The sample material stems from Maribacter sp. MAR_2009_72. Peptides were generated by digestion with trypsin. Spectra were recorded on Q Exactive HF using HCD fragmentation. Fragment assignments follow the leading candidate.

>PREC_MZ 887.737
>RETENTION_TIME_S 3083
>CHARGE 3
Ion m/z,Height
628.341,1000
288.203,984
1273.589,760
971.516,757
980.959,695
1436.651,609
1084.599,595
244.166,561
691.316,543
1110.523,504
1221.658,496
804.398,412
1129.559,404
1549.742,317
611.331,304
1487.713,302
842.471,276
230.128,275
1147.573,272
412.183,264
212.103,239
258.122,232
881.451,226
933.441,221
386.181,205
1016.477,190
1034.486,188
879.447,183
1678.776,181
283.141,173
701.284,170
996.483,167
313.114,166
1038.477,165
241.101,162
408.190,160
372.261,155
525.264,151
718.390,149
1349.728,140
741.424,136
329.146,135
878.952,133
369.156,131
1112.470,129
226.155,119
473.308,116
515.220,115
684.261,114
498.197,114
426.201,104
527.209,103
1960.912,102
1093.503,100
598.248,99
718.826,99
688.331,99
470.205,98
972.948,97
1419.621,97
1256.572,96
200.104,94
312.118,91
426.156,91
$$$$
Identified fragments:
y2: 244.166
y3: 372.261
y4: 473.308
y6: 718.390
y7: 881.451
y8: 996.483
y9: 1110.523
y10: 1273.589
y11: 1436.651
y11^2+: 718.826
y12: 1549.742
y13: 1678.776
y16: 1960.912
y16^2+: 980.959
y17^2+: 1038.477
b2: 258.122
b3: 386.181
b4: 515.220
b6: 701.284
b10: 1112.470
y2-H2O: 226.155
y9-NH3: 1093.503
y10-NH3: 1256.572
y11-NH3: 1419.621
b3-NH3: 369.156
b4-NH3: 498.197
b6-NH3: 684.261
a2: 230.128
internal PNA: 283.141
internal AQE: 329.146
internal PNAE: 412.183
internal PNAEL: 525.264
internal PNAELY: 688.331
Candidate: WAQEADPNAELYYNDYNMTKPK
Est. probability: 99%
Alternatives: none found
Calculated mass: 2660.1853 Da
Share of listed intensity explained: 45%
Bonds covered: 16 of 21